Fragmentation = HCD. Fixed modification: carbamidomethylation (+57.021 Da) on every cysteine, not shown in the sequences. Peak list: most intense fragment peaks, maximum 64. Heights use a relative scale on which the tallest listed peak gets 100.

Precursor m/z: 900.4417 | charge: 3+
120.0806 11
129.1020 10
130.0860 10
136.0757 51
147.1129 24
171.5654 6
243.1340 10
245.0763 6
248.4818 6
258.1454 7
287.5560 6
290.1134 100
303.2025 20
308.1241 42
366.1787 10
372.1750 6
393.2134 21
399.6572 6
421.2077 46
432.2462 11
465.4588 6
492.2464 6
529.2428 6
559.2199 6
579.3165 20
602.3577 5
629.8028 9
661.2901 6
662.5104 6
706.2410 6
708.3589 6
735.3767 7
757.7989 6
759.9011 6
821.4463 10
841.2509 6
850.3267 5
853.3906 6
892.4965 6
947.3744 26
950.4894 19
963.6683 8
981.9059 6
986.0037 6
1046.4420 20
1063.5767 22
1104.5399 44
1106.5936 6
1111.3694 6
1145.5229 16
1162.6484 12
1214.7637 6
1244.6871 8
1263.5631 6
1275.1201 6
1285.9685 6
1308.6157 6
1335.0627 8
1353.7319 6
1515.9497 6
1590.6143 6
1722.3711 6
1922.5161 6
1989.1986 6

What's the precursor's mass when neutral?
From (m/z − 1.00728) × 3 we get 2698.303 Da.

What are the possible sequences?
[+43.0058]-TYIAPPGNYDTSDVVLELEFEGVK 99%

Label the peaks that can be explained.
290.1134 is b2-H2O, 136.0757 is immonium Y, 421.2077 is b3, 1104.5399 is y20²⁺, 308.1241 is b2, 147.1129 is y1, 1063.5767 is y9, 393.2134 is a3, 303.2025 is y3, 579.3165 is y5, 950.4894 is y8, 1162.6484 is y10, 120.0806 is immonium F, 432.2462 is y4, 243.1340 is internal LE, 366.1787 is internal PPGN, 130.0860 is y1-NH3, 821.4463 is y7, 129.1020 is y1-H2O, 1244.6871 is y11-NH3, 372.1750 is internal ELE, 492.2464 is b4, 529.2428 is internal PPGNY, 708.3589 is y6

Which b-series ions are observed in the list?
b2, b3 and b4.

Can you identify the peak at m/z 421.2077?
mz=421.2077; ion=b3; description=the first 3 residues (TYI), charge 1+

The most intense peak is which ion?
The peak at m/z 290.1134 is the ion b2-H2O, which here means the first 2 residues (TY), charge 1+ after loss of water.